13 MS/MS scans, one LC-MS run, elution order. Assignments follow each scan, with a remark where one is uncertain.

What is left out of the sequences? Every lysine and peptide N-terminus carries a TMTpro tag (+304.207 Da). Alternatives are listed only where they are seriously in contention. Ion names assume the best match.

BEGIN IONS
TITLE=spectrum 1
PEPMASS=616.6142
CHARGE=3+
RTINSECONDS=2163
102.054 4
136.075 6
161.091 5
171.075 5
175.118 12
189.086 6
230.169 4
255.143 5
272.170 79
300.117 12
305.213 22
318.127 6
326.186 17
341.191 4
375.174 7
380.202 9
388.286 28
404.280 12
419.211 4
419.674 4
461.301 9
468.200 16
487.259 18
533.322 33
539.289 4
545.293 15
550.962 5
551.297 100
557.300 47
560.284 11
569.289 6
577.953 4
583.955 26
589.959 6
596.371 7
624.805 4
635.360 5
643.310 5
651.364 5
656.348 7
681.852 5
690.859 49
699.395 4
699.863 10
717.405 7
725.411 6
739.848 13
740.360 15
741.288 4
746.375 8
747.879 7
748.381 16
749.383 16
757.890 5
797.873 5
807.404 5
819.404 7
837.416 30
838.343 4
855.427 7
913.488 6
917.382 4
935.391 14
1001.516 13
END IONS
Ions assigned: 102.05 [imm(E)]; 175.12 [y1]; 255.14 [y2-NH3]; 272.17 [y2]; 305.21 [tag ion]; 326.19 [y6-H3PO4(2+)]; 341.19 [y3-H3PO4]; 375.17 [y6(2+)]; 404.28 [b1]; 533.32 [b2]; 583.96 [precursor-H3PO4(3+)]; 651.36 [y6-H3PO4]; 656.35 [b10-H3PO4(2+)]; 699.40 [b4-H2O]; 717.41 [b4]; 739.85 [b11-H3PO4(2+)]; 1001.52 [b7-H3PO4]
Match: VEPSSQS[+79.9663]PGRS[+79.9663]PR
Probability: 0.85
Could also be: VEPSS[+79.9663]QSPGRS[+79.9663]PR, 0.10
PTMs: phosphorylation on S7 and phosphorylation on S11

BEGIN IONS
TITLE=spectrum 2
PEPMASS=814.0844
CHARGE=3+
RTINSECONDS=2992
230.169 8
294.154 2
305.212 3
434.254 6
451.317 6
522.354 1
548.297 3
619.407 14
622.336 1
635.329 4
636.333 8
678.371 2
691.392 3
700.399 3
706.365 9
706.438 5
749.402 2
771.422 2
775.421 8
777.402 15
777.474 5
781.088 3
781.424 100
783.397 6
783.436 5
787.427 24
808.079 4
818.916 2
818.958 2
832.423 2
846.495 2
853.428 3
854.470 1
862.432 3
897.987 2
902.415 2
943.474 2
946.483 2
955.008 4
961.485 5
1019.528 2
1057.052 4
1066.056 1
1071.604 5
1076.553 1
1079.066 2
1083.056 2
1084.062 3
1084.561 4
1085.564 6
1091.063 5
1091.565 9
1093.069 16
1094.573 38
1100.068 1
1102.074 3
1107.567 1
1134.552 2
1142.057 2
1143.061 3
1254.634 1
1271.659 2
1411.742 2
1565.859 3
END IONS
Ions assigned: 305.21 [tag ion]; 434.25 [b1]; 451.32 [y1]; 522.35 [y2]; 548.30 [b2]; 619.41 [y3]; 635.33 [b3]; 636.33 [b10(2+)]; 678.37 [a4]; 691.39 [y11-H3PO4(2+)]; 706.37 [b4]; 706.44 [y4]; 749.40 [a5]; 777.40 [b5]; 777.47 [y5]; 781.42 [precursor-H3PO4(3+)]; 783.40 [b13-H3PO4(2+)]; 783.44 [y13-H3PO4(2+)]; 808.08 [precursor-H2O(3+)]; 818.92 [b14-H3PO4(2+)]; 818.96 [y14-H3PO4(2+)]; 832.42 [y13(2+)]; 846.50 [y6-H3PO4]; 854.47 [y15-H3PO4(2+)]; 862.43 [b15-H3PO4(2+)]; 897.99 [y16-H3PO4(2+)]; 902.42 [b15-H2O(2+)]; 943.47 [b7-H2O]; 946.48 [b17-H3PO4(2+)]; 955.01 [y17-H3PO4(2+)]; 961.49 [b7]; 1071.60 [y8-H3PO4]; 1254.63 [b10-NH3]; 1271.66 [b10]; 1565.86 [y13-H3PO4]
Match: ENSAAPSPGRPQS[+79.9663]ASPAK
Probability: 0.98
Could also be: none
PTMs: phosphorylation on S13

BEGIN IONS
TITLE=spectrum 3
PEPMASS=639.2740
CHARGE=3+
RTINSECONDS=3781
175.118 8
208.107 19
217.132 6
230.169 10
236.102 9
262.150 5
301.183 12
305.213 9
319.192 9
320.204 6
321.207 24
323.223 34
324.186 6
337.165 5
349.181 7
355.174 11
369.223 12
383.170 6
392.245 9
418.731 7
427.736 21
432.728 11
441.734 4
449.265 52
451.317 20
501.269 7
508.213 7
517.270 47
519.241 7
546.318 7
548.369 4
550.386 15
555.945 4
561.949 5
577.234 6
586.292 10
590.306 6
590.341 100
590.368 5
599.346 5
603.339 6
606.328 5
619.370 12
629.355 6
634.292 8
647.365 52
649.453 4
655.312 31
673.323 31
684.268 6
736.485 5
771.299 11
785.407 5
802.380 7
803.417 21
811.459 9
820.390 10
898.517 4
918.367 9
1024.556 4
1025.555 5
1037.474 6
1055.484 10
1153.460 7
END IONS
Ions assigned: 175.12 [y1]; 262.15 [y2]; 305.21 [tag ion]; 337.17 [y7-H3PO4(2+)]; 349.18 [y3]; 392.25 [b1]; 449.27 [b2]; 508.21 [y9(2+)]; 517.27 [y5]; 546.32 [b3]; 586.29 [y6-H3PO4]; 619.37 [a4]; 629.36 [b4-H2O]; 647.37 [b4]; 673.32 [y7-H3PO4]; 684.27 [y6]; 771.30 [y7]; 803.42 [b6-H3PO4]; 820.39 [y8-H3PO4]; 918.37 [y8]
Match: SGPTSS[+79.9663]PFSS[+79.9663]PASSR
Probability: 0.80
Could also be: SGPTS[+79.9663]SPFSS[+79.9663]PASSR, 0.15

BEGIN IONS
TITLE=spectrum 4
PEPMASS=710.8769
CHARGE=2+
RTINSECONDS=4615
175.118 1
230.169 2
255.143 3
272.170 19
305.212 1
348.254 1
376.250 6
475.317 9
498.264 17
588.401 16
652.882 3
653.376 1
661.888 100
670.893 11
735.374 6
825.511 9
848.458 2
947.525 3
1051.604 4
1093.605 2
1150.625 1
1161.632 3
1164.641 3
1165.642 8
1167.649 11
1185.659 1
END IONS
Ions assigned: 175.12 [y1]; 255.14 [y2-NH3]; 272.17 [y2]; 305.21 [tag ion]; 348.25 [a1]; 376.25 [b1]; 475.32 [b2]; 498.26 [y4]; 588.40 [b3]; 661.89 [precursor-H3PO4(2+)]; 735.37 [y7-H3PO4]; 825.51 [b6-H3PO4]; 848.46 [y8-H3PO4]; 947.53 [y9-H3PO4]; 1051.60 [b8-H3PO4]
Match: AVLPAS[+79.9663]PEPR
Probability: 0.98
Could also be: none
PTMs: phosphorylation on S6

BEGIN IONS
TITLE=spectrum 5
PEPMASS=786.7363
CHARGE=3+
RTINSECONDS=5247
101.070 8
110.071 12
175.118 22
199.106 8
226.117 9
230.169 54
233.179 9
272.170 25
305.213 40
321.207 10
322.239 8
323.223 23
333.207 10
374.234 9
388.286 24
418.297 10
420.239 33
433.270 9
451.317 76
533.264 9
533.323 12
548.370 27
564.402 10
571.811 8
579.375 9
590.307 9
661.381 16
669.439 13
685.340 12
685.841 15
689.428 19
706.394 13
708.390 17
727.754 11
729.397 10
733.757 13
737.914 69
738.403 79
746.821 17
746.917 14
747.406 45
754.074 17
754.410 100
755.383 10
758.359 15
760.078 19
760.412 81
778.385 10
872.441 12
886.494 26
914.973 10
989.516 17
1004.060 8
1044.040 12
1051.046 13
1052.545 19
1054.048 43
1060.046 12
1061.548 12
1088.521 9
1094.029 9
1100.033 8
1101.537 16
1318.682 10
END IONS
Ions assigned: none
Match: unknown

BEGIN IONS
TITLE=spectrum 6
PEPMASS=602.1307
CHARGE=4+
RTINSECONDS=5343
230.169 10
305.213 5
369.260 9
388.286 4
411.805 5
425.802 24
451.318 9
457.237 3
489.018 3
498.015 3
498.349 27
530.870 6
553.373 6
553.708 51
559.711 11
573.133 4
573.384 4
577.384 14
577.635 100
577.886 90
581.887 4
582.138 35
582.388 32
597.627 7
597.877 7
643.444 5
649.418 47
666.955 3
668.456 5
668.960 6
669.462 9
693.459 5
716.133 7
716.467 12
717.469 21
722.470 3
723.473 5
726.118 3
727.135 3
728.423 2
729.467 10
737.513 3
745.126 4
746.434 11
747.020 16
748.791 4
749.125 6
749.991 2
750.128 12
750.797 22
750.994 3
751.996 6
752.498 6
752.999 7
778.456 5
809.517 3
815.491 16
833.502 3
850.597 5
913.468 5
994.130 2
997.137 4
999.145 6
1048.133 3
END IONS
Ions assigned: 305.21 [tag ion]; 369.26 [b1(2+)]; 425.80 [b2(2+)]; 451.32 [y1]; 457.24 [y5(2+)]; 498.35 [b5(3+)]; 530.87 [b4(2+)]; 577.64 [precursor-H3PO4(4+)]; 577.89 [precursor-H3PO4(4+) isotope]; 597.63 [precursor-H2O(4+)]; 597.88 [precursor-NH3(4+)]; 643.44 [internal PLK]; 649.42 [y3]; 729.47 [y8-H3PO4(2+)]; 737.51 [b1]; 747.02 [b5(2+)]; 778.46 [y8(2+)]; 815.49 [y5-H3PO4]; 850.60 [b2]; 913.47 [y5]
Match: KIPLKPS[+79.9663]PTK
Probability: 0.95
Could also be: none
PTMs: phosphorylation on S7

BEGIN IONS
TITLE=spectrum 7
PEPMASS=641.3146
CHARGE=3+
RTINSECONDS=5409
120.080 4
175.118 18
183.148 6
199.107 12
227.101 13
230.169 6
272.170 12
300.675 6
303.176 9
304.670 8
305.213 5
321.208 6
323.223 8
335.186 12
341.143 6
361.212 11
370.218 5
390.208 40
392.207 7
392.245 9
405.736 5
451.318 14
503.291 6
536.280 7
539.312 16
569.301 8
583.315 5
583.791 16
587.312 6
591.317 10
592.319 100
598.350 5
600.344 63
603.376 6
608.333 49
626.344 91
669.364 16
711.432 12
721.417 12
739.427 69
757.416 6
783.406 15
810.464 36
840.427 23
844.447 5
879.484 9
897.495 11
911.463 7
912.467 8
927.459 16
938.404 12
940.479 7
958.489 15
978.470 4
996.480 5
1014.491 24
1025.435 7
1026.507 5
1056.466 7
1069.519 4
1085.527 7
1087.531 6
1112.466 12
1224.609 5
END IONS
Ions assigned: 120.08 [imm(F)]; 175.12 [y1]; 300.68 [y5(2+)]; 303.18 [y2]; 305.21 [tag ion]; 335.19 [y6-H3PO4(2+)]; 390.21 [y3]; 392.21 [y7-H3PO4(2+)]; 392.25 [b1]; 503.29 [y4]; 539.31 [b2]; 583.32 [y5-NH3]; 598.35 [a3]; 600.34 [y5]; 608.33 [b3-H2O]; 626.34 [b3]; 669.36 [y6-H3PO4]; 711.43 [a4]; 721.42 [b4-H2O]; 739.43 [b4]; 783.41 [y7-H3PO4]; 810.46 [b5]; 840.43 [y8-H3PO4]; 879.48 [b6-H2O]; 897.50 [b6]; 927.46 [y9-H3PO4]; 938.40 [y8]; 1014.49 [y10-H3PO4]; 1025.44 [y9]; 1085.53 [y11-H3PO4]; 1112.47 [y10]; 1224.61 [b10-H3PO4]
Match: SFSLASSGNS[+79.9663]PISQR
Probability: 0.99
Could also be: none
PTMs: phosphorylation on S10

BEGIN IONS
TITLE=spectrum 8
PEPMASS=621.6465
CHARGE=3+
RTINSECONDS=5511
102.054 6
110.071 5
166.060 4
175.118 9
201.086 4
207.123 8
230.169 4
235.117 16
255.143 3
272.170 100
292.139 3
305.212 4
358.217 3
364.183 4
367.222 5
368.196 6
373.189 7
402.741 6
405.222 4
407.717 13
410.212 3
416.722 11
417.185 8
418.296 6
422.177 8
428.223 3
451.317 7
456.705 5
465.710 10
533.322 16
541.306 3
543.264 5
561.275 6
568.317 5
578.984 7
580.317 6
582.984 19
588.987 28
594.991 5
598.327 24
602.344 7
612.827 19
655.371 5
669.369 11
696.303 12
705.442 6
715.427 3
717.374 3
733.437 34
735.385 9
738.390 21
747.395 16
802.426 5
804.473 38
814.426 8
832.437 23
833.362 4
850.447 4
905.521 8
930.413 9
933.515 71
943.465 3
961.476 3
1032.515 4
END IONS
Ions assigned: 102.05 [imm(E)]; 110.07 [imm(H)]; 175.12 [y1]; 201.09 [internal AE]; 207.12 [internal PH-CO]; 235.12 [internal PH]; 255.14 [y2-NH3]; 272.17 [y2]; 292.14 [internal PHG]; 305.21 [tag ion]; 368.20 [y7-H3PO4(2+)]; 405.22 [internal PHGL]; 416.72 [y8-H3PO4(2+)]; 417.19 [y7(2+)]; 418.30 [b1]; 428.22 [y4-H3PO4]; 456.71 [y8-H2O(2+)]; 465.71 [y8(2+)]; 533.32 [b2]; 541.31 [y5-H3PO4]; 588.99 [precursor-H3PO4(3+)]; 598.33 [y6-H3PO4]; 602.34 [b3-H2O]; 612.83 [b9(2+)]; 669.37 [b10(2+)]; 696.30 [y6]; 705.44 [a4]; 715.43 [b4-H2O]; 733.44 [b4]; 735.39 [y7-H3PO4]; 747.40 [b12-H3PO4(2+)]; 804.47 [b5]; 832.44 [y8-H3PO4]; 833.36 [y7]; 905.52 [a6]; 930.41 [y8]; 933.52 [b6]; 961.48 [y9-H3PO4]; 1032.52 [y10-H3PO4]
Match: LDSLAEPHGLSS[+79.9663]PR
Probability: 0.98
Could also be: none
PTMs: phosphorylation on S12

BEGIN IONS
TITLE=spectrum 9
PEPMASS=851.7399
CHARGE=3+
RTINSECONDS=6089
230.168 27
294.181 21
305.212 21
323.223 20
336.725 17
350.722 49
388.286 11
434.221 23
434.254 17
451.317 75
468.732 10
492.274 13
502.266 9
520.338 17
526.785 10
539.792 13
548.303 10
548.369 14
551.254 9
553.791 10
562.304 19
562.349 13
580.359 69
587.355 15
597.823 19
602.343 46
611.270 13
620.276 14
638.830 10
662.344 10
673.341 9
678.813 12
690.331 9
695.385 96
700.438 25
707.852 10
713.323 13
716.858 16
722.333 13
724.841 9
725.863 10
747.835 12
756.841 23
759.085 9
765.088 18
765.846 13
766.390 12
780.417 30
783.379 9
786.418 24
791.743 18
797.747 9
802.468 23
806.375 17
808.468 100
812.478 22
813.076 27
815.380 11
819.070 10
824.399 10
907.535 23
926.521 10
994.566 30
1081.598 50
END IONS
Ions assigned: 294.18 [b3-H3PO4(2+)]; 305.21 [tag ion]; 350.72 [b4-H3PO4(2+)]; 434.22 [b5-H3PO4(2+)]; 451.32 [y1]; 551.25 [b7-H3PO4(2+)]; 562.35 [y2-H2O]; 580.36 [y2]; 587.36 [b3-H3PO4]; 695.39 [y3]; 700.44 [b4-H3PO4]; 808.47 [y4]; 907.54 [y5]; 994.57 [y6]; 1081.60 [y7]
Match: RGS[+79.9663]IS[+79.9663]SM[+15.9949]SSVSSVLDEK
Probability: 0.90
Could also be: RGS[+79.9663]ISS[+79.9663]M[+15.9949]SSVSSVLDEK, 0.05
PTMs: phosphorylation on S3, phosphorylation on S5 and oxidation on M7

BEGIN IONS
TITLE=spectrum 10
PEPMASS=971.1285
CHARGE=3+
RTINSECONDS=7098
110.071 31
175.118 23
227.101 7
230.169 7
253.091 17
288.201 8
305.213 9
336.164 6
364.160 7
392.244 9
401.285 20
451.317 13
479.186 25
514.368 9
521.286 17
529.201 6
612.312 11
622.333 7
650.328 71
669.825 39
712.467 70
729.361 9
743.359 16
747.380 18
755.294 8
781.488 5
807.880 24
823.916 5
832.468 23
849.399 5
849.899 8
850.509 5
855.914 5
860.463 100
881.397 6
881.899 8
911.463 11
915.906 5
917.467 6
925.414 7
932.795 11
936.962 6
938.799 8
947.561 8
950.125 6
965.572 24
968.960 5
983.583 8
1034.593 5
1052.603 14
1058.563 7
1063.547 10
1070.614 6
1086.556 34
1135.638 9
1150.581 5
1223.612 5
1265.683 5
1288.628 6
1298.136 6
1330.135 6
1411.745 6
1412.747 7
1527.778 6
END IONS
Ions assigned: 110.07 [imm(H)]; 175.12 [y1]; 227.10 [internal EP]; 253.09 [internal HD]; 288.20 [y2]; 305.21 [tag ion]; 364.16 [internal PEH]; 392.24 [b1]; 401.29 [y3]; 479.19 [internal PEHD]; 514.37 [y4]; 521.29 [b2]; 529.20 [internal EHDF]; 612.31 [b8(2+)]; 622.33 [a3]; 650.33 [b3]; 669.83 [b9(2+)]; 712.47 [y6]; 743.36 [b10(2+)]; 747.38 [b4]; 755.29 [internal PEHDFE]; 781.49 [y7-H3PO4]; 807.88 [b11(2+)]; 832.47 [a5]; 860.46 [b5]; 881.40 [b12(2+)]; 881.90 [b12(2+) isotope]; 915.91 [b13-H2O(2+)]; 965.57 [y9-H3PO4]; 1052.60 [y10-H3PO4]; 1058.56 [a7]; 1063.55 [y9]; 1086.56 [b7]; 1150.58 [y10]; 1223.61 [b8]
Match: SEEPLPEHDFEM[+15.9949]SPSS[+79.9663]PTLLLR
Probability: 0.95
Could also be: none
PTMs: oxidation on M12 and phosphorylation on S16

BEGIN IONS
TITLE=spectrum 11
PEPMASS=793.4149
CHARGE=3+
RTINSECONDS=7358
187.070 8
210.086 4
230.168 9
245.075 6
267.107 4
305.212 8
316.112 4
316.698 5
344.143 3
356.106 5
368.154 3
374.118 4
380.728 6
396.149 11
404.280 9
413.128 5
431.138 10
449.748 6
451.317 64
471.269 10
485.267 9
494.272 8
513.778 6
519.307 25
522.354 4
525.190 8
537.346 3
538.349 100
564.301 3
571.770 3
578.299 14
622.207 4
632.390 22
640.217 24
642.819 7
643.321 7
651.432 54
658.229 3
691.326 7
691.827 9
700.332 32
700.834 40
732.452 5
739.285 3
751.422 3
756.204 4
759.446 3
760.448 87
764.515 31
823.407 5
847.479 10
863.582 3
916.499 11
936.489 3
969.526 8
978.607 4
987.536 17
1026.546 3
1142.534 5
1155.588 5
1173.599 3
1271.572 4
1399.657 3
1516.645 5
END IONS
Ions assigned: 187.07 [internal GE]; 245.08 [internal ED]; 305.21 [tag ion]; 316.11 [internal GEE]; 344.14 [internal EDV]; 356.11 [internal EED-H2O]; 374.12 [internal EED]; 404.28 [b1]; 431.14 [internal GEED]; 451.32 [y1]; 519.31 [b2]; 538.35 [y2]; 632.39 [b3]; 651.43 [y3]; 732.45 [a4]; 760.45 [b4]; 764.52 [y4]; 847.48 [b5]; 863.58 [y5]; 916.50 [b6-H3PO4]; 978.61 [y6]; 987.54 [b7-H3PO4]; 1142.53 [b8]; 1173.60 [b9-H3PO4]; 1271.57 [b9]
Match: VDIQSS[+79.9663]AGEEDVLLSK
Probability: 0.98
Could also be: none
PTMs: phosphorylation on S6

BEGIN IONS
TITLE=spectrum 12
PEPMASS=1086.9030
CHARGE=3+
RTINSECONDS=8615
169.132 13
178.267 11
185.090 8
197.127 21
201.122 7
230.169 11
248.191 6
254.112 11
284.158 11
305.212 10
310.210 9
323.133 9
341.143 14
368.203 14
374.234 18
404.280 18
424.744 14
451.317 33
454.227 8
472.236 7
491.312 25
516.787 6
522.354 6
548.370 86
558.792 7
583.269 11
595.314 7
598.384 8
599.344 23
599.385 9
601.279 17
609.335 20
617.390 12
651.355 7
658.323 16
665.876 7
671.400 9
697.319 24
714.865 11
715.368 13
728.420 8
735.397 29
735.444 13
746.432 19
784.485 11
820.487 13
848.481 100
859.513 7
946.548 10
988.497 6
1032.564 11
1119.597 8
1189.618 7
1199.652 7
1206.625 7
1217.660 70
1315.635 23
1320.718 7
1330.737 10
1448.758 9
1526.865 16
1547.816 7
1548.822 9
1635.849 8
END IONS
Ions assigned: 169.13 [internal PV-CO]; 185.09 [internal SP]; 197.13 [internal PV]; 201.12 [internal SL]; 284.16 [internal VSP]; 305.21 [tag ion]; 310.21 [internal PVL]; 404.28 [b1]; 451.32 [y1]; 472.24 [internal PSSSL]; 491.31 [b2]; 548.37 [y2]; 601.28 [y8-NH3(2+)]; 609.34 [y9-H3PO4(2+)]; 617.39 [y3-H3PO4]; 658.32 [y9(2+)]; 665.88 [y10-H3PO4(2+)]; 671.40 [b4-CH4SO]; 714.87 [y10(2+)]; 715.37 [y3]; 735.40 [b4]; 746.43 [y4-H3PO4]; 784.49 [b5-CH4SO]; 820.49 [a5]; 848.48 [b5]; 859.51 [y5-H3PO4]; 946.55 [y6-H3PO4]; 1032.56 [b7]; 1119.60 [b8]; 1206.63 [b9]; 1217.66 [y9-H3PO4]; 1315.64 [y9]; 1330.74 [y10-H3PO4]; 1448.76 [b11]; 1526.87 [y12-H3PO4]; 1547.82 [b12]; 1548.82 [b12 isotope]
Match: VSPM[+15.9949]LPSSSLEVSPVLPSSSLES[+79.9663]PK
Probability: 0.99
Could also be: none
PTMs: oxidation on M4 and phosphorylation on S23

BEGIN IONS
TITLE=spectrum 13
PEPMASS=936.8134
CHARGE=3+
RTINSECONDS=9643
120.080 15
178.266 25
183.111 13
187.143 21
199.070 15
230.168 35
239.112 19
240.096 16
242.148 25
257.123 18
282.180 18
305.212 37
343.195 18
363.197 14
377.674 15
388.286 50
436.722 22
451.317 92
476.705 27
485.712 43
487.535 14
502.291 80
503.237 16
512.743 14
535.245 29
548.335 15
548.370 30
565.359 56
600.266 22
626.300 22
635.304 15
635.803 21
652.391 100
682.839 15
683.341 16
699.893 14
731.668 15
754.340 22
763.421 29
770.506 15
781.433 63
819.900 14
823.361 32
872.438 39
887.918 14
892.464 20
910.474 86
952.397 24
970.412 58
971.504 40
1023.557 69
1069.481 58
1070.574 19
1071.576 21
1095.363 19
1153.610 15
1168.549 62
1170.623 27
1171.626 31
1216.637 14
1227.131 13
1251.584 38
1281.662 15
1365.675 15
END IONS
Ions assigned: 120.08 [imm(F)]; 242.15 [internal LQ]; 257.12 [internal QQ]; 305.21 [tag ion]; 343.20 [internal TLQ]; 451.32 [y1]; 502.29 [b3-H3PO4]; 548.34 [y2-NH3]; 565.36 [y2]; 600.27 [b3]; 652.39 [y3]; 754.34 [b5]; 763.42 [y4-H2O]; 781.43 [y4]; 823.36 [b6-H2O]; 872.44 [b7-H3PO4]; 892.46 [y5-H2O]; 910.47 [y5]; 952.40 [b7-H2O]; 970.41 [b7]; 971.50 [b8-H3PO4]; 1023.56 [y6]; 1069.48 [b8]; 1070.57 [b9-H3PO4]; 1071.58 [b9-H3PO4 isotope]; 1168.55 [b9]; 1170.62 [y7]; 1171.63 [b10-H3PO4]; 1251.58 [b10-H2O]; 1281.66 [y8-NH3]
Match: AGS[+79.9663]PGSEVVTLQQFLEESNK
Probability: 0.95
Could also be: none
PTMs: phosphorylation on S3

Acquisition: Sample details: fraction: 5. Digestion enzyme: trypsin. Fragmentation: HCD.